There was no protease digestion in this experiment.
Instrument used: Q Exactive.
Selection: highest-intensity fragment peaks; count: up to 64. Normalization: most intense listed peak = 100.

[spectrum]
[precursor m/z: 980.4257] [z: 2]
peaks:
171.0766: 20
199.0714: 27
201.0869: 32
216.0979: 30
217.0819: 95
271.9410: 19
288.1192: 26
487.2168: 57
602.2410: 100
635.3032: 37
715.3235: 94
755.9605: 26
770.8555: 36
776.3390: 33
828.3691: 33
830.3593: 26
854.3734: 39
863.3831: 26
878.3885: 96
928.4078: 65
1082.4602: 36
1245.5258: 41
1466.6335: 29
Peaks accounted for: 1082.4602: y11+, 1245.5258: y12+ +Y, 487.2168: b4+, 602.2410: b5+ +D, 715.3235: b6+ +L, 878.3885: b7+ +Y, 1466.6335: b13+, 863.3831: b16++ +TSA, 217.0819: y2-H2O+, 288.1192: y3-H2O+, 854.3734: b16-H2O++, 216.0979: a2+, 201.0869: AE internal
What it could be:
1. NEKDDLYKDSSGNTSAES - 90%
Modified residues: none | Formula: C78H122N22O37 | Theoretical neutral mass: 1958.8341 Da | Intensity explained: 69% | Cleavages seen: 6 of 17